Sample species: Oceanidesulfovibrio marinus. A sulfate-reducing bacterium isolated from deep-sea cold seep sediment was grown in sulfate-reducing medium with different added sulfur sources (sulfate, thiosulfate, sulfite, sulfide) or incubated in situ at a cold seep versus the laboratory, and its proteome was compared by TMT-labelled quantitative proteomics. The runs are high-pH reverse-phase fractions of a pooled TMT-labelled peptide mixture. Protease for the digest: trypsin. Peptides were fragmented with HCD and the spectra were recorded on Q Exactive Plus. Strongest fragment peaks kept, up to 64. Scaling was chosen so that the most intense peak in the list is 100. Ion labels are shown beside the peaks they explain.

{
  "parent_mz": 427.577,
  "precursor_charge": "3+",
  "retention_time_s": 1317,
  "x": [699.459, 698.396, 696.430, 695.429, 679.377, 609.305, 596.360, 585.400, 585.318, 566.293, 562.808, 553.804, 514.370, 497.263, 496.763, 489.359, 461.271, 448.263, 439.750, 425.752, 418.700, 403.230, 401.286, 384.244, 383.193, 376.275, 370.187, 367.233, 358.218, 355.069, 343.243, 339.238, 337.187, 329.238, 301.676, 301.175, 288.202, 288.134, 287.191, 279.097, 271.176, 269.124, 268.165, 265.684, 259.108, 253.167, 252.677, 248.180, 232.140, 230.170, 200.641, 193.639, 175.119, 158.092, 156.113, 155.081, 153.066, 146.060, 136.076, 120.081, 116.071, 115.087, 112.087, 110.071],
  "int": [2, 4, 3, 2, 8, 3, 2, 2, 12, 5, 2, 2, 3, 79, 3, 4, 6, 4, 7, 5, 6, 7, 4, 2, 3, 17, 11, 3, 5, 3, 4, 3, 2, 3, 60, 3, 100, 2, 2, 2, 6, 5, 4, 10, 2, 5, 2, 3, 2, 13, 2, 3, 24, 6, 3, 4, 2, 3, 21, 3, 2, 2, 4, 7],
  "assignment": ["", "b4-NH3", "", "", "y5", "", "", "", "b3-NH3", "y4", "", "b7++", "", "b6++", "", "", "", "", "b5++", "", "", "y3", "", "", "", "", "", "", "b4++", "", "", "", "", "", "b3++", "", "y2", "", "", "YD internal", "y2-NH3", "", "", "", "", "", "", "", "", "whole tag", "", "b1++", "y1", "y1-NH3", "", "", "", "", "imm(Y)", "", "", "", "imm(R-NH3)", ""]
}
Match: [TMT6plex]-RTDLYDLR (99%)
PTMs: a TMT 6/10/11-plex tag on the N-terminus
Molecular formula: C53[13C]4H94N15[15N]O17
Calculated monoisotopic mass: 1279.7087 Da
Matched intensity: 69%
Measured neutral mass: 1279.709 Da